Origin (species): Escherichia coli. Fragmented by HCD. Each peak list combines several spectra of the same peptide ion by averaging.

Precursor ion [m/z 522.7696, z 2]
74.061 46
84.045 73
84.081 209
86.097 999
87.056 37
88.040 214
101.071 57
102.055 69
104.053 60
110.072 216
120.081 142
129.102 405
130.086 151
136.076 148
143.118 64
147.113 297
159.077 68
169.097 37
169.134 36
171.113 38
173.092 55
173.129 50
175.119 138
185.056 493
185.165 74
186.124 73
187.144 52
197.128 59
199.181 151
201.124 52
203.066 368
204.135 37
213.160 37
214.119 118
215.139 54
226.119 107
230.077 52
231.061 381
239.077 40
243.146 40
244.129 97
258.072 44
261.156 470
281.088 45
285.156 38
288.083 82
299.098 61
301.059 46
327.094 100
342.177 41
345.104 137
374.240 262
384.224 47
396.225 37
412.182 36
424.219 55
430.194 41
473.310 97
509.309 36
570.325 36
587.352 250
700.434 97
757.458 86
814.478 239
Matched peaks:
147.11 y1
261.16 y2
374.24 y3
473.31 y4
587.35 y5
700.43 y6
757.46 y7
814.48 y8
231.06 b2
288.08 b3
345.10 b4
129.10 y1-H2O
130.09 y1-NH3
243.15 y2-H2O
244.13 y2-NH3
570.33 y5-NH3
327.09 b4-H2O
88.04 a1
203.07 a2
143.12 GL-CO internal
171.11 GL internal
185.17 VI-CO internal
186.12 NV-CO internal
213.16 VI internal
214.12 NV internal
230.08 DGG internal
285.16 GLN internal
342.18 GGLN internal
384.22 GLNV internal
84.08 K-NH3 immonium
86.10 L/I immonium
87.06 N immonium
Best candidate: DDGGLNVINK
ID confidence: confident
Alternatives: nothing close
Mods: none; Backbone bonds with an ion: 8 of 9; Stretches of unproven order: none